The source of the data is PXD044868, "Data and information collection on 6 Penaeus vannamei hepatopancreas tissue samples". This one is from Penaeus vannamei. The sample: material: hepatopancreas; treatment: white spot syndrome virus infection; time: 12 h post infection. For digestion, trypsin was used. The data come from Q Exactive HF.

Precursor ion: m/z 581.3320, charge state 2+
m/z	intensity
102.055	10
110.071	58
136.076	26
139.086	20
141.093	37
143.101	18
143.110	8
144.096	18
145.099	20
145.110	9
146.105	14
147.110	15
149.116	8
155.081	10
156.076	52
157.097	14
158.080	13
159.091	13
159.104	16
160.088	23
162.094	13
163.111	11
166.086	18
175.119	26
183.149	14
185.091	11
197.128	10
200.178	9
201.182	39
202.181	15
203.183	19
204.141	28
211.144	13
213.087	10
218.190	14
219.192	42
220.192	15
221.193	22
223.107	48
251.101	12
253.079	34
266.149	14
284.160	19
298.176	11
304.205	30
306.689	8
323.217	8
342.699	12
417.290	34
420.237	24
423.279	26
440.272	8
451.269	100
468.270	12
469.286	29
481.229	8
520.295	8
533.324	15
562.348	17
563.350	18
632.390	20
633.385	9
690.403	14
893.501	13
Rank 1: [iTRAQ8plex]-DLVFNLH (confidence 0.40); else something else (confidence 0.60)
Measured neutral mass: 1160.649 Da
Matched peaks: 110.071 [imm. H], 156.076 [y1], 420.237 [b1], 533.324 [b2], 632.390 [b3], 893.501 [b5]